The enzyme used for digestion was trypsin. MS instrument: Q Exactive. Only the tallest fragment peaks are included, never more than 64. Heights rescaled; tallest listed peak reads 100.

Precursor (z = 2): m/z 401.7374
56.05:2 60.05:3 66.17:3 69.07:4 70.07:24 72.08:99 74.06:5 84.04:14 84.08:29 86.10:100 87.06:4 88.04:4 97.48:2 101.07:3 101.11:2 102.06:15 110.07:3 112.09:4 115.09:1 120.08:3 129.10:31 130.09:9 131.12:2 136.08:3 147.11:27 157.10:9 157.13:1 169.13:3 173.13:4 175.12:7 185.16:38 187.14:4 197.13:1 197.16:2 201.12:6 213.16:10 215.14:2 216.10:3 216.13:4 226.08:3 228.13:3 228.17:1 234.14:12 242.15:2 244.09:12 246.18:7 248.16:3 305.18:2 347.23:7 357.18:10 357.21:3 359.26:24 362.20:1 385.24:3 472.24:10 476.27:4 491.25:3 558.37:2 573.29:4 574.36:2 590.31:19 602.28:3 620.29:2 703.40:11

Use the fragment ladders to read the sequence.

The 2+ precursor ion, m/z 401.7374, has neutral mass 801.460 Da.

From the C-terminus, the y series, with water plus one proton (19.018) as its origin:
y1 147.11: +128.09 = K
y2 234.14: +87.03 = S
y3 347.23: +113.09 = L/I
y4 476.27: +129.04 = E
y5 590.31: +114.04 = N
y6 703.40: +113.09 = L/I
Remaining mass between the last y ion and MH+: 99.07 = V

This spectrum was matched to VLNEISK, which has a computed mass of 801.460 Da. Note that the steps do not separate L from I.

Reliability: confident
Peak assignments:
imm. S	60.05
imm. V	72.08
imm. E-H2O	84.04
imm. K-NH3	84.08
imm. L/I	86.10
imm. N	87.06
imm. K	101.11
imm. E	102.06
y1-H2O	129.10
y1-NH3	130.09
y1	147.11
internal IS-CO	173.13
a2	185.16
internal IS	201.12
b2	213.16
internal NE-CO	216.10
y2-H2O	216.13
internal NE-H2O	226.08
internal LN	228.13
y2	234.14
internal NE	244.09
y3	347.23
internal LNE	357.18
y4	476.27
y5-NH3	573.29
y5	590.31
y6	703.40
Likely interfering peptide: KLDDLEENTK (3+), giving y2 248.16, b3 357.21, y3 362.20, b4 472.24, y4 491.25, y5 620.29